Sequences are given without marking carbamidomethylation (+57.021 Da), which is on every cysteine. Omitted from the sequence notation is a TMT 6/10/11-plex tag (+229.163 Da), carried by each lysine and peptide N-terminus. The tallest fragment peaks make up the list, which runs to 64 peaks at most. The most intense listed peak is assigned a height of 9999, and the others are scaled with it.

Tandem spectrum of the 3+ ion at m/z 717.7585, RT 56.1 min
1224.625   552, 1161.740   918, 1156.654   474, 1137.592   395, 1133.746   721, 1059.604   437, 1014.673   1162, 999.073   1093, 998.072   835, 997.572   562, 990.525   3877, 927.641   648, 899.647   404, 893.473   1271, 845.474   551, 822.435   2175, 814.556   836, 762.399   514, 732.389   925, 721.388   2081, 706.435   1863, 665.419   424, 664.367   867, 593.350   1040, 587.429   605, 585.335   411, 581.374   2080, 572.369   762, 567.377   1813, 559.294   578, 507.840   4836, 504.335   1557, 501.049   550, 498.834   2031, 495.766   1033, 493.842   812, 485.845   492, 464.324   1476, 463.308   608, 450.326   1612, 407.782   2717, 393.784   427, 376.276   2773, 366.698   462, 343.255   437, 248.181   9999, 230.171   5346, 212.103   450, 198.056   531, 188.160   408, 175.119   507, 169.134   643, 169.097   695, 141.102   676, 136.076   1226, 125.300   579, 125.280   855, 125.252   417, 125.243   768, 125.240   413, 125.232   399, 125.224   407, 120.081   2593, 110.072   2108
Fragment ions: 230.171 = whole tag, 507.840 = b(5)²⁺, 990.525 = y(7), 376.276 = y(1), 407.782 = b(3)²⁺, 120.081 = F immonium, 822.435 = y(5), 721.388 = y(4), 581.374 = b(6)²⁺, 498.834 = b(5)-H2O²⁺, 504.335 = y(2), 464.324 = b(4)²⁺, 893.473 = y(6), 1014.673 = b(5), 495.766 = y(7)²⁺, 1161.740 = b(6), 664.367 = y(3), 814.556 = b(3), 572.369 = b(6)-H2O²⁺, 1133.746 = a(6), 169.097 = int PA, 141.102 = int PA-CO, 927.641 = b(4), 587.429 = b(1), 1224.625 = y(9), 665.419 = b(8)²⁺, 899.647 = a(4), 1137.592 = y(8)
Top hit: KLNISFPATGCQK
Confidence in the match: near certain
Formula: C88[13C]12H166N21[15N]3O25S
Monoisotopic mass: 2150.2490 Da
Error: +2.2 ppm
Explained intensity: 56%
Bond coverage: 11 of 12
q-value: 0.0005
Source protein: Small ribosomal subunit protein eS6 (SMU1, A0A8C4ZJD3)
Taxon: Gadus morhua
Order not fixed by the main ion series: L2-N3

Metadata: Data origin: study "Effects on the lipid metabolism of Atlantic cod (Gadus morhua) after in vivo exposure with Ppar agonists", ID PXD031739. This one is from Gadus morhua. Sample details: material: liver. Digestion enzyme: trypsin. Peptides were fragmented with HCD and the spectra were recorded on Q Exactive.